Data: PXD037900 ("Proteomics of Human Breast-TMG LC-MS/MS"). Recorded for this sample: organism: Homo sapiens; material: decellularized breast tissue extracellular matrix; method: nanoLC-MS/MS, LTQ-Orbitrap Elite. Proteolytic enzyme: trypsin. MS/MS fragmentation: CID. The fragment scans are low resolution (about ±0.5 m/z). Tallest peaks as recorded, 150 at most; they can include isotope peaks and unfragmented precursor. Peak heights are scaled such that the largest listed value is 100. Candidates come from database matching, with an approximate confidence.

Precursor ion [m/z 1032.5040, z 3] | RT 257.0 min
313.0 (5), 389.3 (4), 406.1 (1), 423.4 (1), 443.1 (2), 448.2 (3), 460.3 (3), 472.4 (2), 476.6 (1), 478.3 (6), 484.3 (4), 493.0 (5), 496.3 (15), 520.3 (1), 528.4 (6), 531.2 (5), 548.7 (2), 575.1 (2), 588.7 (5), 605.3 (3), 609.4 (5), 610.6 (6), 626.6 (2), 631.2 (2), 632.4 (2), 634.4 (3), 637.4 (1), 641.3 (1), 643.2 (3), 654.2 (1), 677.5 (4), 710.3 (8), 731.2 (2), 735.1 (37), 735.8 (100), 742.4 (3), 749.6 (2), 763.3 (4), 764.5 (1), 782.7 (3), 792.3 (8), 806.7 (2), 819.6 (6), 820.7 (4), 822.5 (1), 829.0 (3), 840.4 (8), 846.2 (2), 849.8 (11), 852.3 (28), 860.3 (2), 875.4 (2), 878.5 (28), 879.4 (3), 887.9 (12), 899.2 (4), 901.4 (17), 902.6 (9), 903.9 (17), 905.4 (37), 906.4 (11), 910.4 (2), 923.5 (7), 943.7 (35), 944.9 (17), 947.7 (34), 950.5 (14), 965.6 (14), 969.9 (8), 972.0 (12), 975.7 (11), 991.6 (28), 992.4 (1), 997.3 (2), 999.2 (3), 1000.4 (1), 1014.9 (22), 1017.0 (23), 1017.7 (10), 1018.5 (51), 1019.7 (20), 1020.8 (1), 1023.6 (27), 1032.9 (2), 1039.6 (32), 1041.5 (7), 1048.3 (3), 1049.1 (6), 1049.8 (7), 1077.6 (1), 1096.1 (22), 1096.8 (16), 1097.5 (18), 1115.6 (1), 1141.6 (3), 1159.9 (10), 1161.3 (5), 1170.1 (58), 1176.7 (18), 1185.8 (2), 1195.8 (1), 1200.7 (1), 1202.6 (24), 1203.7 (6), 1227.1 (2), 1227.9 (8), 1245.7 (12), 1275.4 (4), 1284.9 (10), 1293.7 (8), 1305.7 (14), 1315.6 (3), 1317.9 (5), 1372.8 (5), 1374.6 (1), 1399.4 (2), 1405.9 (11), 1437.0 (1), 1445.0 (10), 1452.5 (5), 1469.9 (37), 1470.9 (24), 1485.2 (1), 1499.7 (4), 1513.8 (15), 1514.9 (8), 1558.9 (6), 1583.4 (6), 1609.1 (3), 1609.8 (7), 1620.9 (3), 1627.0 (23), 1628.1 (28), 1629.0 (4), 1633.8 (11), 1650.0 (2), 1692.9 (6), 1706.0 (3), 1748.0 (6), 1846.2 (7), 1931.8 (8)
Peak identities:
y13^2+ 735.8
y21^2+ 1170.1
b9 1018.5
y13 1469.9
b8 905.4
y17^2+ 947.7
y19^2+ 1039.6
y7 878.5
b15 isotope 1628.1
y8 991.6
b11 1202.6
y13 isotope 1470.9
b15 1627.0
y20^2+ 1096.1
y10 1176.7
b14 1513.8
y8^2+ 496.3
y15^2+ 849.8
b8 isotope 906.4
b14 isotope 1514.9
y14^2+ 792.3
b11 isotope 1203.7
y12 1372.8
y16^2+ 899.2
y6 763.3
y5 634.4
y7 isotope 879.4
b16-H2O 1706.0
y6 isotope 764.5
First choice: MLDAVIDFLPSPVDIPPVQGIDENDEEK - firm, 99%
Chemical formula: C137H215N31O48S
Calculated mass: 3094.5056 Da
Error: -5.0 ppm
Bonds covered: 14 of 27
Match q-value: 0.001
Observed mass: 3094.490 Da
Residues whose order the peaks leave open: M1-D7, P10-S11, P17-V18, Q19-G20, N24-K28